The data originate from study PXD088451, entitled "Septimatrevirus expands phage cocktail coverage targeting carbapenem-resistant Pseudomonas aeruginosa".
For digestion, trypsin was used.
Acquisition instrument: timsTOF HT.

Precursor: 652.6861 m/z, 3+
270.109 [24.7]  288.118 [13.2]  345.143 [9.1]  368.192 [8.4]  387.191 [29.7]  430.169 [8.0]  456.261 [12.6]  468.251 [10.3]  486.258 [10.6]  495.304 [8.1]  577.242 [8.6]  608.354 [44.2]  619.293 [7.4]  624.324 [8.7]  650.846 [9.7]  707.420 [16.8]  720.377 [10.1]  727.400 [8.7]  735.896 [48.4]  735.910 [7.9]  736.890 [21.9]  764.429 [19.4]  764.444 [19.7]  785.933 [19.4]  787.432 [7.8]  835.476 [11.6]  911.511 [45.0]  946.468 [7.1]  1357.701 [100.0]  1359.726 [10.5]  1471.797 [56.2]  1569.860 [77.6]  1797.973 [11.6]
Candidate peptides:
1. ASEVVIGGANFFGVLGH(+57.02)PK (confidence 60%)
2. ASEVVIGGANFFGVLGHPK(+57.02) (confidence 10%)
These differ only in where the modification sits.
Annotated peaks (best match): y5+ 608.35, y6+ 707.42, y7+ 764.44, y8+ 911.51, y8++ 456.26, y12++ 650.85, y13+ 1357.70, y14++ 735.90, y15+ 1569.86, y17+ 1797.97, b3+ 288.12, b4+ 387.19, b5+ 486.26, b3-H2O+ 270.11, b5-H2O+ 468.25